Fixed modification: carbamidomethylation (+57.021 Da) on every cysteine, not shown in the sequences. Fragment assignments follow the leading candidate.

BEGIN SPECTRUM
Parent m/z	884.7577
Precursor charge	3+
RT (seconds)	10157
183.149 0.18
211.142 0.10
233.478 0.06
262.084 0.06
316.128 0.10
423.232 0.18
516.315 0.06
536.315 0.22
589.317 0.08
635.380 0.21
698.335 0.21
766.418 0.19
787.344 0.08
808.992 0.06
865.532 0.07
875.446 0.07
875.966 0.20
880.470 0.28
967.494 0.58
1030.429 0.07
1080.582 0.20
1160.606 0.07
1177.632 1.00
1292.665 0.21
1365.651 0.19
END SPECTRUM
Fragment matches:
  423.232 y3
  536.315 y4
  635.380 y5
  766.418 y6
  880.470 y7
  967.494 y8
  1080.582 y9
  1177.632 y10
  589.317 y10(2+)
  1292.665 y11
  316.128 b2
  787.344 b6
  1030.429 b8
  1160.606 y10-NH3
  183.149 int. PL-CO
  211.142 int. PL
Best candidate: WENPLM[Oxidation]GWASTADPLSNMVLTFR
Posterior probability: 99%
Modifications: oxidation on M6; Calculated monoisotopic mass: 2651.2512 Da; Matched intensity: 79%; Cleavages seen: 12 of 22; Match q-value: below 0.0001; Precursor neutral mass: 2651.251 Da

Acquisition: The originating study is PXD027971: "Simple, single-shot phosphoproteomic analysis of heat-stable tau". Species in the dataset: Macaca mulatta and Rattus norvegicus. The sample: material: dorsolateral prefrontal cortex; time: 25.3 years of age; age group: aged; extract: heat-stable fraction, total lysate (unenriched). Digestion protease: trypsin. MS used: Q Exactive.